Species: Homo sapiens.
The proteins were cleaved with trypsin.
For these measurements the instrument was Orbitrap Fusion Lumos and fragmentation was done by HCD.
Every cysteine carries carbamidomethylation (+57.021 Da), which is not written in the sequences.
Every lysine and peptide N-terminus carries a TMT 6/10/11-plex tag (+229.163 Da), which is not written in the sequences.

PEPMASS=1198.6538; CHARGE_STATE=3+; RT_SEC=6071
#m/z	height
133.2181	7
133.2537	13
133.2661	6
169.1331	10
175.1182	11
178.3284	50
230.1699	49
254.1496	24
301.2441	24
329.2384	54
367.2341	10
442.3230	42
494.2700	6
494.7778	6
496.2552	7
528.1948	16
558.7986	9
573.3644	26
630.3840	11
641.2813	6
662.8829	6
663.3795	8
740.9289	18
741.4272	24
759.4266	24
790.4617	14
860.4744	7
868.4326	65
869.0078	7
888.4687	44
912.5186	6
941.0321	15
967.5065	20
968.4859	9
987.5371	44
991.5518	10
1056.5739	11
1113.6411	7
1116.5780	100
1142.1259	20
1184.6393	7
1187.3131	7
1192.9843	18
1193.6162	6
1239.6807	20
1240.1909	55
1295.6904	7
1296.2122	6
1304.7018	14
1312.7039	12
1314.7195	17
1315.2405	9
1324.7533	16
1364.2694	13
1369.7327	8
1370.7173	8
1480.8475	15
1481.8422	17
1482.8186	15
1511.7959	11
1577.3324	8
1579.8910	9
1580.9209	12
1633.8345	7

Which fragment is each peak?
y1 +R 175.1182, y4 +SFS 496.2552, y7 +PQF 868.4326, y8 +V 967.5065, y9 +K 1324.7533, y9++ 662.8829, y11 +GV 1480.8475, y11++ 740.9289, y12++ +V 790.4617, y18++ 1056.5739, y22++ 1239.6807, b1 +V 329.2384, b2 +I 442.3230, b3 +M 573.3644, b4 +G 630.3840, b5 +E 759.4266, b6 +E 888.4687, b7 +V 987.5371, b8 +E 1116.5780, b10 +PV 1312.7039, b11 +G 1369.7327, b12 +L 1482.8186, y23-NH3++ 1295.6904, a1 301.2441, a6 860.4744, parent-NH3+++ 1192.9843, internal-PVG 254.1496, internal-PVGL 367.2341, tag ion 230.1699, y9++ iso1 663.3795, y11++ iso1 741.4272, y22++ iso1 1240.1909, y11 iso1 1481.8422

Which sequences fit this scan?
- VIMGEEVEPVGLMTGSGVVGVKVPQFSFSR (almost certain, 99%)

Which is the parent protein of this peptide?
Multifunctional protein CAD (CAD, P27708), residues 1241 to 1270.

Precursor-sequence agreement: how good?
The theoretical value, m/z 1198.6540, yields a relative error of -0.2 ppm.